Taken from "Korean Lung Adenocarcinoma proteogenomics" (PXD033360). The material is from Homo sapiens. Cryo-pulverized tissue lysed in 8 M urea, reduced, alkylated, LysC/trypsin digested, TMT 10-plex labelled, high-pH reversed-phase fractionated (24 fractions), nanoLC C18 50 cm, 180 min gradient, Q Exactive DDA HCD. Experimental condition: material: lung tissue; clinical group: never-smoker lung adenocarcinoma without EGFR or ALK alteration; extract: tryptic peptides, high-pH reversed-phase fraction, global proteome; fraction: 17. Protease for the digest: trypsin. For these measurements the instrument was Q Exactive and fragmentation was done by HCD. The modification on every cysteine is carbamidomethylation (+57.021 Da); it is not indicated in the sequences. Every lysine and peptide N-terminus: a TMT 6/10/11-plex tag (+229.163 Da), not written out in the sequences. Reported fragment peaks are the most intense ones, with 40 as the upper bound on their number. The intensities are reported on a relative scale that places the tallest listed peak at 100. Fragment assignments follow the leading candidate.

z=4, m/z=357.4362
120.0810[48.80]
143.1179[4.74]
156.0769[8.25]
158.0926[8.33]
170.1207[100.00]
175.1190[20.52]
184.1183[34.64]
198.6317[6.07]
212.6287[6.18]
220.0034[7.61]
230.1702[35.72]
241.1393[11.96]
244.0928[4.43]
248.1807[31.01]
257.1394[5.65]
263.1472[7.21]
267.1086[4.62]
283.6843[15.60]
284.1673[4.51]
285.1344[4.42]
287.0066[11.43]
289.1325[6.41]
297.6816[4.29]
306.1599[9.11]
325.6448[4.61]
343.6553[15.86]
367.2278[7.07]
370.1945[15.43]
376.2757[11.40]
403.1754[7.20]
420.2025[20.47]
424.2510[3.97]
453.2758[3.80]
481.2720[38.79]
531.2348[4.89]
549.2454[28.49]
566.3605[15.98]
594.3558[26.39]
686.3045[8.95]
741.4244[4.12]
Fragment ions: 120.0810 -> imm F, 481.2720 -> b3, 230.1702 -> whole tag, 184.1183 -> b1^2, 549.2454 -> y4, 594.3558 -> b4, 175.1190 -> y1, 420.2025 -> y3, 566.3605 -> a4, 343.6553 -> y5^2, 241.1393 -> b3^2, 306.1599 -> y2, 686.3045 -> y5, 158.0926 -> y1-17, 403.1754 -> y3-17, 367.2278 -> b1, 289.1325 -> y2-17, 212.6287 -> b2^2, 257.1394 -> internal FH-28, 531.2348 -> y4-18, 267.1086 -> internal HE, 244.0928 -> internal EN, 285.1344 -> internal FH, 297.6816 -> b4^2, 741.4244 -> b5, 424.2510 -> b2, 453.2758 -> a3
Putative peptide: HGGLFHENMR (0.99)
Formula: C59[13C]4H96N19[15N]O16S
Mass error: +1.3 ppm
Matched intensity: 63%
Backbone bonds with an ion: 9 of 9
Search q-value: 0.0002
Protein match: Complement factor H-related protein 3 (CFHR3, Q02985)
Precursor neutral mass: 1425.716 Da